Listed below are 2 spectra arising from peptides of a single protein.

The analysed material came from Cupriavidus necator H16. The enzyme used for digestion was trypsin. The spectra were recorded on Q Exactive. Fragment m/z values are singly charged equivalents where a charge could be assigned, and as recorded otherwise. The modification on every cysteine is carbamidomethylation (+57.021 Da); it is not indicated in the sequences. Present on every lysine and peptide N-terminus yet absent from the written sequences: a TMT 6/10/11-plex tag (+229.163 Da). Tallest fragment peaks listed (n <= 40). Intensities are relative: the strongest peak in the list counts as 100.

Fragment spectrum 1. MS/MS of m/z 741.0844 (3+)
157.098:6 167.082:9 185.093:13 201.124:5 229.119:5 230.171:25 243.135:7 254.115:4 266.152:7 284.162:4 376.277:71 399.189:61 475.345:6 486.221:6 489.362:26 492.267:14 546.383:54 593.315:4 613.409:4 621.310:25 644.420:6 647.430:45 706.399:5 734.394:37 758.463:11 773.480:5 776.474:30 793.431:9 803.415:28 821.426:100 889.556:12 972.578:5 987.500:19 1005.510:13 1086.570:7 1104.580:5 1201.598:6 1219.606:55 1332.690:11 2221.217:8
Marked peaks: SP-CO internal 157.098; SP-H2O internal 167.082; SP internal 185.093; LS internal 201.124; DL internal 229.119; intact tag 230.171; EL internal 243.135; PSV-H2O internal 266.152; PSV internal 284.162; y1 376.277; PSVD internal 399.189; y2 489.362; b2 492.267; y3 546.383; a3 593.315; b3 621.310; y4 647.430; a4 706.399; b4 734.394; y5-H2O 758.463; y5 776.474; a5 793.431; b5-H2O 803.415; b5 821.426; y6 889.556; b7-H2O 987.500; b7 1005.510; b8-H2O 1086.570; b8 1104.580; b9-H2O 1201.598; b9 1219.606; b10 1332.690
Rank 1: FDELSPSVDLLETGIK (confidence 99%)

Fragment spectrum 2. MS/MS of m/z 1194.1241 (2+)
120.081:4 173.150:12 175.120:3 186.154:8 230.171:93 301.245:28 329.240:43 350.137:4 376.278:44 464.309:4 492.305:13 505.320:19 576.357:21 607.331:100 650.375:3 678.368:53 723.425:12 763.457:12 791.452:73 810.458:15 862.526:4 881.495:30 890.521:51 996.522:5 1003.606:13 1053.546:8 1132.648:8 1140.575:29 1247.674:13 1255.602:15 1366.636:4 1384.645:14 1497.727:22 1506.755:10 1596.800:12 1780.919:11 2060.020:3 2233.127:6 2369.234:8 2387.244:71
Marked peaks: imm. F 120.081; intact tag 230.171; a1 301.245; b1 329.240; YDA internal 350.137; y1 376.278; a2 464.309; b2 492.305; y2 505.320; y3 576.357; b3 607.331; a4 650.375; b4 678.368; y4 723.425; a5 763.457; b5 791.452; y5 810.458; a6 862.526; y6 881.495; b6 890.521; y7 996.522; b7 1003.606; y8 1053.546; b8 1132.648; y9 1140.575; b9 1247.674; y10 1255.602; y11-H2O 1366.636; y11 1384.645; y12 1497.727; b12 1506.755; y13 1596.800; y15 1780.919; precursor 2387.244
Rank 1: VYDALVLEDSGDASFAEK (confidence 99%)

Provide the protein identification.
ATP synthase subunit beta (atpD, Q0K5M7).

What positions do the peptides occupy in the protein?
VYDALVLEDSGDASFAEK (26-43), FDELSPSVDLLETGIK (123-138).

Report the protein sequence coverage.
Coverage = 34/467 residues = 7%.